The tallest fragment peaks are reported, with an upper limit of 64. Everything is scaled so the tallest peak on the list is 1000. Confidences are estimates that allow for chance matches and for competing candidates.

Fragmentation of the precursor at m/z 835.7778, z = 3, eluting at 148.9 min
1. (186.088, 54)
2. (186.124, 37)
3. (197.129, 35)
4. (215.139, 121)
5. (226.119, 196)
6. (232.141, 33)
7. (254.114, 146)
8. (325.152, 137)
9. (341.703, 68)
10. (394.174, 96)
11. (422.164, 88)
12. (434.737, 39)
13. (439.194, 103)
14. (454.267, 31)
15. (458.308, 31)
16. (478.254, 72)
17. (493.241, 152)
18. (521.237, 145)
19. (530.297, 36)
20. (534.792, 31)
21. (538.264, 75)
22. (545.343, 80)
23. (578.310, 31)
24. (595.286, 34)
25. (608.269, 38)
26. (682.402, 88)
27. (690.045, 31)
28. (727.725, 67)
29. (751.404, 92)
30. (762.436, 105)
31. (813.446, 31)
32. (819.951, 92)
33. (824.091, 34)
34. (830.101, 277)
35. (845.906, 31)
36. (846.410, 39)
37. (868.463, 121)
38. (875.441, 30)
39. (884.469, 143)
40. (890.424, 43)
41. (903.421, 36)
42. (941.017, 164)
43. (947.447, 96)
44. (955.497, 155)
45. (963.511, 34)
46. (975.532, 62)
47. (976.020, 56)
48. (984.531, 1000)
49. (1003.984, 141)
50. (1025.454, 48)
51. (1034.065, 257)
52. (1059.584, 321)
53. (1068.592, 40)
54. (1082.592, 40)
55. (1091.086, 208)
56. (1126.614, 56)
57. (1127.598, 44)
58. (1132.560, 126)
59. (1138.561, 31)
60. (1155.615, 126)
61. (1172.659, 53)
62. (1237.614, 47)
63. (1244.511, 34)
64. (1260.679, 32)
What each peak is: 232.141 = y2 +GR, 458.308 = y4 +II, 545.343 = y5 +S, 682.402 = y6 +H, 341.703 = y6++, 868.463 = y8 +GE, 434.737 = y8++, 955.497 = y9 +S, 478.254 = y9++, 1068.592 = y10 +L, 534.792 = y10++, 1155.615 = y11 +S, 578.310 = y11++, 762.436 = y14++ +RVI, 819.951 = y15++ +D, 884.469 = y16++ +E, 941.017 = y17++ +I, 984.531 = y18++ +S, 1034.065 = y19++ +V, 1091.086 = y20++ +N, 1126.614 = y21++ +A, 751.404 = y21+++, 254.114 = b3 +D(-h2o)GV, 325.152 = b4 +A, 439.194 = b5 +N, 538.264 = b6 +V, 1138.561 = b11, 1237.614 = b12 +V, 975.532 = y18-H2O++, 976.020 = y18-NH3++, 422.164 = b5-NH3, 521.237 = b6-NH3, 608.269 = b7-NH3, 226.119 = a3, 830.101 = p-NH3+++, 186.088 = int. AN
Top candidate: D(-h2o)GVANVSIEDRVISLSGEHSIIGR
Est. probability: 85%
Mods: dehydration on D1; Formula: C106H177N33O37; Monoisotopic mass: 2504.2983 Da; Intensity explained: 71%; Bonds covered: 18 of 23; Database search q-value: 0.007; Source protein: Superoxide dismutase [Cu-Zn] (Sod1, P08228); Stretches of unproven order: D1-V3, G17-E18, G23-R24

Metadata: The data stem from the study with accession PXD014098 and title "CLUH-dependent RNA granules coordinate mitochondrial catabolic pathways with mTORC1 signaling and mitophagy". Species: Mus musculus. The sample: material: primary hepatocytes; genotype: liver-specific Cluh knockout. Proteolytic enzyme: trypsin. Spectra were recorded on Q Exactive using HCD fragmentation.